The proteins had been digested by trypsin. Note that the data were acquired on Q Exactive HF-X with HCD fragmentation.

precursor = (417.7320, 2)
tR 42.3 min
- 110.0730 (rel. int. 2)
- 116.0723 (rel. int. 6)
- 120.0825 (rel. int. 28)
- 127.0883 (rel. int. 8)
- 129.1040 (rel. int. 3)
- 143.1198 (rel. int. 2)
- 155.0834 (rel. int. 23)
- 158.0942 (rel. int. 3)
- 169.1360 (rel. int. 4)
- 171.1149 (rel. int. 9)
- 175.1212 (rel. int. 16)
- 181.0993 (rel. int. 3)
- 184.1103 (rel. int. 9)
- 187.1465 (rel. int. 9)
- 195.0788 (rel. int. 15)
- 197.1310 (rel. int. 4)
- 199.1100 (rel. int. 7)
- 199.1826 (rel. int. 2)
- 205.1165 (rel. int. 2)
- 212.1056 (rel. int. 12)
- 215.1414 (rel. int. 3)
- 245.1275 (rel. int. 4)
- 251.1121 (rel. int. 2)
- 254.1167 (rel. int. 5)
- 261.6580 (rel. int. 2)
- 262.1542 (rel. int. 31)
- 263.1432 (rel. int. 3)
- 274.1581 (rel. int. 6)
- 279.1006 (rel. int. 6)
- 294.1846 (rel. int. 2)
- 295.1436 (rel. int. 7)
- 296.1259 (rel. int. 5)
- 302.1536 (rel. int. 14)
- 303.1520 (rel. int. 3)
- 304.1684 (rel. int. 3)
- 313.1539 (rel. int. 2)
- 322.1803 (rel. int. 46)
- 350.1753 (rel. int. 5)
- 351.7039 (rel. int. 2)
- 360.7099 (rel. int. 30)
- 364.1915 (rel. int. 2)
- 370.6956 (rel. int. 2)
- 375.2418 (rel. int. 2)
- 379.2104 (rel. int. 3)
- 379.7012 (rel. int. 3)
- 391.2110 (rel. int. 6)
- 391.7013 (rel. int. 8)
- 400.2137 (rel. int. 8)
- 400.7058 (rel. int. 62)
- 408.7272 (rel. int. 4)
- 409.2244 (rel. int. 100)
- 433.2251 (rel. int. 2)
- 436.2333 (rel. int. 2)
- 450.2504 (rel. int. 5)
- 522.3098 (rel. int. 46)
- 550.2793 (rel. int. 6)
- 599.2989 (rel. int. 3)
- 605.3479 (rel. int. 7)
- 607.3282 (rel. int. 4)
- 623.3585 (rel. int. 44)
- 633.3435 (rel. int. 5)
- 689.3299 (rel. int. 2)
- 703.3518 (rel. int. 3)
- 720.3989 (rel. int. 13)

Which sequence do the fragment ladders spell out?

At charge 2+, a precursor m/z of 417.7320 gives a neutral mass of 833.449 Da.

y series, read from the C-terminus, beginning at water plus a proton (19.018):
y1 175.1212: +156.1034 = R
y2 262.1542: +87.0330 = S
y3 409.2244: +147.0702 = F
y4 522.3098: +113.0854 = L/I
y5 623.3585: +101.0487 = T
Last y ion to whole peptide (MH+): 211.10 = a gap that fits N + P (order open)

b ladder, read from the N-terminal end, beginning with a proton (1.007):
b2 212.1056: +211.0983 = a gap that fits N + P (order open)
b3 313.1539: +101.0483 = T

These singly charged ions give only part of the sequence: [211.0983 Da]TLFSR. I and L are not distinguished.

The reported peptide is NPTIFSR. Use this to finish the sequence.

211.0983 = NP (calculated 211.096)
Calculated mass 833.440 Da; observed 833.449 Da.

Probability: 0.99
Peak annotations:
ion	m/z
immonium F	120.0825
y1-NH3	158.0942
internal PT-CO	171.1149
y1	175.1212
internal PT-H2O	181.0993
a2	184.1103
internal TI-CO	187.1465
b2-NH3	195.0788
internal TI-H2O	197.1310
internal PT	199.1100
b2	212.1056
internal TI	215.1414
y2-NH3	245.1275
y4^2+	261.6580
y2	262.1542
b3-H2O	295.1436
b3-NH3	296.1259
b3	313.1539
y6-H2O^2+	351.7039
y6^2+	360.7099
y3-H2O	391.2110
precursor-H2O^2+	408.7272
y3	409.2244
y4	522.3098
y5-H2O	605.3479
y5	623.3585